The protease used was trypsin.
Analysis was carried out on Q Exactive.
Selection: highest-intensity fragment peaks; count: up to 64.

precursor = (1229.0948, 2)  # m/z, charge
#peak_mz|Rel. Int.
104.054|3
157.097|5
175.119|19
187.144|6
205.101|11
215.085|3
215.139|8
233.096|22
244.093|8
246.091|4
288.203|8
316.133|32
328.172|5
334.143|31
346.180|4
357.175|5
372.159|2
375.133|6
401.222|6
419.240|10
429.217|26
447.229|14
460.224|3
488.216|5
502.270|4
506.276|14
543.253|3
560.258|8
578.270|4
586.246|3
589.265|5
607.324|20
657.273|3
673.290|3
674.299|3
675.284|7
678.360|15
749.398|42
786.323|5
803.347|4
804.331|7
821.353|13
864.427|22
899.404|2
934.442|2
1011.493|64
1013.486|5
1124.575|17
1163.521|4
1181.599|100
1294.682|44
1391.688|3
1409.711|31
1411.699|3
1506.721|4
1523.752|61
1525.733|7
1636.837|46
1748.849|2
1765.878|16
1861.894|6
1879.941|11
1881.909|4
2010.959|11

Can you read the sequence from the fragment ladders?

In neutral form, the 2+ precursor at m/z 1229.0948 has a mass of 2456.175 Da.

y ladder (C-terminus first), start = water + proton (19.018):
y1 175.119: +156.101 = R
y2 288.203: +113.084 = L/I
y3 419.240: +131.037 = M
y4 506.276: +87.036 = S
y5 607.324: +101.048 = T
y6 678.360: +71.036 = A
y7 749.398: +71.038 = A
y8 864.427: +115.029 = D
y9 1011.493: +147.066 = F
y10 1124.575: +113.082 = L/I
y11 1181.599: +57.024 = G
y12 1294.682: +113.083 = L/I
y13 1409.711: +115.029 = D
y14 1523.752: +114.041 = N
y15 1636.837: +113.085 = L/I
y16 1765.878: +129.041 = E
y18 2010.959: +245.081 = a gap, perhaps M + N
End of the y ladder to MH+: 446.22 = a gap, not read here

Beginning at a proton (1.007), read the b ions from the N-terminus:
b2 233.096: +232.089 = a gap, perhaps M + T
b3 334.143: +101.047 = T
b4 447.229: +113.086 = L/I
b5 578.270: +131.041 = M
b7 821.353: +243.083 = a gap, perhaps D + Q, or E + N, or G + W
b8 934.442: +113.089 = L/I

Given the precursor mass, the b ion at 578.270 and the y ion at 1765.878 break bonds that are 114.04 apart: N

Combined: [232.089 Da]TLMNELNDLGLFDAATSMLR. These steps give only the mass of each gap. L is written for L/I.

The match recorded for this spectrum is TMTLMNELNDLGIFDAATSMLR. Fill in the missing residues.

232.089: TM, 232.088 by calculation
Whole peptide: calculated 2456.175 Da, measured 2456.175.

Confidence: high
Peak assignments: 175.119 y1; 288.203 y2; 419.240 y3; 506.276 y4; 607.324 y5; 678.360 y6; 749.398 y7; 864.427 y8; 1011.493 y9; 1124.575 y10; 1181.599 y11; 1294.682 y12; 1409.711 y13; 1523.752 y14; 1636.837 y15; 1765.878 y16; 2010.959 y18; 233.096 b2; 334.143 b3; 447.229 b4; 578.270 b5; 821.353 b7; 934.442 b8; 1391.688 y13-H2O; 1506.721 y14-NH3; 1748.849 y16-NH3; 215.085 b2-H2O; 316.133 b3-H2O; 429.217 b4-H2O; 560.258 b5-H2O; 674.299 b6-H2O; 675.284 b6-NH3; 803.347 b7-H2O; 804.331 b7-NH3; 205.101 a2; 187.144 int TL-CO; 215.139 int TL; 244.093 int NE; 246.091 int MN; 346.180 int MTL; 357.175 int NEL; 375.133 int MNE; 460.224 int TLMN; 488.216 int LMNE; 104.054 imm M